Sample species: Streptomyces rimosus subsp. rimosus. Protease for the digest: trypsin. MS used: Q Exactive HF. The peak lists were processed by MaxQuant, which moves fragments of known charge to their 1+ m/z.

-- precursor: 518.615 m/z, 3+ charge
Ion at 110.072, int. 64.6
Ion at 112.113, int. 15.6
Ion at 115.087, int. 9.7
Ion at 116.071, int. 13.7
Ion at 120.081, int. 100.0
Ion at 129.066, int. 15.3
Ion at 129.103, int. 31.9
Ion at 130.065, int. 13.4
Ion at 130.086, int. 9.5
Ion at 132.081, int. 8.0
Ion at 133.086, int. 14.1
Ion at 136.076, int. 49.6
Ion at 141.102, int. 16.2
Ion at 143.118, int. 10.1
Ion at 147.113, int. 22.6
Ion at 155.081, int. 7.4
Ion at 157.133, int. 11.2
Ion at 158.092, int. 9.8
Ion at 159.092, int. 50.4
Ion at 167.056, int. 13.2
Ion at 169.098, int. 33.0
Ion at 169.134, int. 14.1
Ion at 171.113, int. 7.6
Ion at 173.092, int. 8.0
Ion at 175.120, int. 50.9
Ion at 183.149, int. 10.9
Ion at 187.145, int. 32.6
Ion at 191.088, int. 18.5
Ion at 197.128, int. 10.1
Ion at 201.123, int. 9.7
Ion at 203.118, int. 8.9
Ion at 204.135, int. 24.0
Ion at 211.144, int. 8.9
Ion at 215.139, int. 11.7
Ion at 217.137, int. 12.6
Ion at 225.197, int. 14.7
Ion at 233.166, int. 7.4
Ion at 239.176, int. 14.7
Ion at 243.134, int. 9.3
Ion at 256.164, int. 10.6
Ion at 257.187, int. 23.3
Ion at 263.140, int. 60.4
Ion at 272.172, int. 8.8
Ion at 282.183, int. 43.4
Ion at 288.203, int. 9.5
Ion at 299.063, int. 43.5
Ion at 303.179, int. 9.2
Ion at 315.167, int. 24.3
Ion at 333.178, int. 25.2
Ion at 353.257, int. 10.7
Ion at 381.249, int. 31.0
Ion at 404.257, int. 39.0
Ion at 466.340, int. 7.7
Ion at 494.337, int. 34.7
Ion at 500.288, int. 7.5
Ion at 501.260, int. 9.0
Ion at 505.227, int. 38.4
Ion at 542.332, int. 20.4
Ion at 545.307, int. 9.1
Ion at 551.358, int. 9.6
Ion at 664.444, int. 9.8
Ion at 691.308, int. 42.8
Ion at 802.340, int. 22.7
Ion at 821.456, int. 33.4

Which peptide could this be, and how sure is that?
{"PALVLLGAQWGDEGK": "firm"}

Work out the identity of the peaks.
147.113 (y1 +K), 204.135 (y2 +G), 333.178 (y3 +E), 505.227 (y5 +GD), 691.308 (y6 +W), 169.098 (b2 +PA), 282.183 (b3 +L), 381.249 (b4 +V), 494.337 (b5 +L), 664.444 (b7 +LG), 129.103 (y1-H2O), 130.086 (y1-NH3), 315.167 (y3-H2O), 802.340 (y7-NH3), 141.102 (a2), 353.257 (a4), 466.340 (a5), 159.092 (imm. W)